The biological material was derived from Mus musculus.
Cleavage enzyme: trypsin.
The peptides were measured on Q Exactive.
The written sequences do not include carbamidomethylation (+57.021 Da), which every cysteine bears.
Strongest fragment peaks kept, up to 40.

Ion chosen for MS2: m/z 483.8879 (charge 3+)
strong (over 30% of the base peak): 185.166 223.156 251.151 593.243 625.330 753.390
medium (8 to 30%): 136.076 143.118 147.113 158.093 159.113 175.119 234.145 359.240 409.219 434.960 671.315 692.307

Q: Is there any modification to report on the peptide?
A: Modifications to report: none.

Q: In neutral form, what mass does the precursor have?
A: Evaluating 3 × (m/z − 1.00728) gives 1448.642 Da.

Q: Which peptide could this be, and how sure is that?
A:
- HITGFDSVDDESK (confident)

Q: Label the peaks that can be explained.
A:
593.243 y5
251.151 b2
223.156 a2
409.219 b4
234.145 y2
671.315 b6
692.307 y6
147.113 y1

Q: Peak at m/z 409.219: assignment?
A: At m/z 409.219 the ion is b4, which denotes the first 4 residues (HITG), charge 1+.

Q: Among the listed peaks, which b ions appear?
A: b2, b4 and b6.

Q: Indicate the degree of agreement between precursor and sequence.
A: Calc. m/z 483.8879, error -0.1 ppm.